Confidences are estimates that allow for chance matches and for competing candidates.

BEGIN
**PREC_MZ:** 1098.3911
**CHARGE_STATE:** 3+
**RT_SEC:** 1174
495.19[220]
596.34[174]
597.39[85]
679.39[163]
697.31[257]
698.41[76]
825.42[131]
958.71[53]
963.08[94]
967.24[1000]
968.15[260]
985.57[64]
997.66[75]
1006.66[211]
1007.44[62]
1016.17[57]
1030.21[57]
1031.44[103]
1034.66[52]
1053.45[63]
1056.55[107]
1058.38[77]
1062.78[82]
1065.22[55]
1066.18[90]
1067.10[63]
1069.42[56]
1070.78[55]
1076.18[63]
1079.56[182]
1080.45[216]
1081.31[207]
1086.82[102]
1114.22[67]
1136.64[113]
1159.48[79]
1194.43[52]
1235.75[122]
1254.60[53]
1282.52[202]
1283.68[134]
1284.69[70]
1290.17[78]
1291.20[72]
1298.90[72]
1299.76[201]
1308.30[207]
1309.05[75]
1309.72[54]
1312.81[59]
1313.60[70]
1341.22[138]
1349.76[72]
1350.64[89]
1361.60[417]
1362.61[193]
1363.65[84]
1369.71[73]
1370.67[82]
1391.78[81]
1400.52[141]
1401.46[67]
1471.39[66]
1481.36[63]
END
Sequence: TTC[Carbamidomethyl]C[Carbamidomethyl]RPSC[Carbamidomethyl]C[Carbamidomethyl]VSSC[Carbamidomethyl]C[Carbamidomethyl]RPQC[Carbamidomethyl]C[Trioxidation]QTTC[Carbamidomethyl]C[Carbamidomethyl]R (low)
Measured neutral mass: 3292.151 Da
Assignments:
y3: 495.19
y4: 596.34
y4 iso1: 597.39
b5: 679.39
y5: 697.31
y5 iso1: 698.41
y6: 825.42
y14^2+: 963.08
b15^2+: 967.24
y15^2+ or b16-18^2+: 1006.66
y23^3+: 1031.44
b17^2+: 1079.56
b18^2+: 1159.48
a10: 1254.60
b10: 1282.52
b10 iso1: 1283.68
b20-18^2+: 1290.17
y20^2+: 1308.30
b21^2+: 1349.76
y10: 1361.60
y10 iso1: 1362.61
b11: 1369.71

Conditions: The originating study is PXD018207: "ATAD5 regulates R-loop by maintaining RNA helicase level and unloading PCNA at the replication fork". The biological source of the sample is Homo sapiens. HEK293T nuclear extracts, Strep-Tactin pull-down of Strep-tagII-ATAD5, desthiobiotin elution, SDS-PAGE, in-gel trypsin digestion; EASY-nLC 1200 with PepMap C18 column, Orbitrap Fusion Lumos MS/MS. The digesting enzyme was trypsin. MS2 spectra: CID, acquired on Orbitrap Fusion Lumos. Fragment m/z values are accurate only to about 0.5.